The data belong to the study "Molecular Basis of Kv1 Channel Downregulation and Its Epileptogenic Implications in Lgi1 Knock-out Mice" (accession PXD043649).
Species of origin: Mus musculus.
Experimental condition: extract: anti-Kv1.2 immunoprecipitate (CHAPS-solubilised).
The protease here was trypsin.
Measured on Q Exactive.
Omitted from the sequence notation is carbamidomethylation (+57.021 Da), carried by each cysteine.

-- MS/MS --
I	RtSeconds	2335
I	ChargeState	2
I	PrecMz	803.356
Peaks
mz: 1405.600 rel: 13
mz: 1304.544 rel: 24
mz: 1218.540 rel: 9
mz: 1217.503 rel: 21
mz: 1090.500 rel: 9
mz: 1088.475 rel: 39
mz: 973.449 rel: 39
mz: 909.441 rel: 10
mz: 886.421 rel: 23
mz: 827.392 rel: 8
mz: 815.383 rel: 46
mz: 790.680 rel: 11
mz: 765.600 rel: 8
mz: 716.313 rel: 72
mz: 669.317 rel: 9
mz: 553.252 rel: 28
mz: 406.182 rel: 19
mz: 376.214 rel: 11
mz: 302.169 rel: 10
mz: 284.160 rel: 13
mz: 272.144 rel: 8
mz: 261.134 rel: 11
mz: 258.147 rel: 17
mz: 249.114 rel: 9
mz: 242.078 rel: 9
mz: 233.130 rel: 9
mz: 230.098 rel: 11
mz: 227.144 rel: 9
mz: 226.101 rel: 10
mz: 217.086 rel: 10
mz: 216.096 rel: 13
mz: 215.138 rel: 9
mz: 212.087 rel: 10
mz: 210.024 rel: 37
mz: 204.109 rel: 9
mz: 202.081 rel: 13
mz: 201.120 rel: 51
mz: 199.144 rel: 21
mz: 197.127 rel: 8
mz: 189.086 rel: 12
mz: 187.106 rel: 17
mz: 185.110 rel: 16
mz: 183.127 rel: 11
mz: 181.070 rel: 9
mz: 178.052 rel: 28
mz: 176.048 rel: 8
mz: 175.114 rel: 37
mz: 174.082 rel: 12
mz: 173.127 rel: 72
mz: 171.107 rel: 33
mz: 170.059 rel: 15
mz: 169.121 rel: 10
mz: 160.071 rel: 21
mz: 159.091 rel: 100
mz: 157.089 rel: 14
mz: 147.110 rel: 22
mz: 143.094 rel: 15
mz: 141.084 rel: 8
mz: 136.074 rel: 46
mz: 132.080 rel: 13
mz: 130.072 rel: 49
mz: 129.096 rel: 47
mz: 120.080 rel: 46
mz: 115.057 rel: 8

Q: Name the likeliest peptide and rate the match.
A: {"SLTSEDSAVYFCAR": "highly likely, 90%"}

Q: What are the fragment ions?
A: 716.313 (y5), 173.127 (a2), 201.120 (b2), 815.383 (y6), 120.080 (immonium F), 136.074 (immonium Y), 1088.475 (y9), 973.449 (y8), 175.114 (y1), 553.252 (y4), 1304.544 (y11), 886.421 (y7), 1217.503 (y10), 406.182 (y3), 1405.600 (y12), 284.160 (b3-18), 189.086 (internal TS), 302.169 (b3), 215.138 (internal LT), 197.127 (internal LT-18)

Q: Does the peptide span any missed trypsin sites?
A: No, none.

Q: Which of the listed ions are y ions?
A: y1, y3, y4, y5, y6, y7, y8, y9, y10, y11 and y12.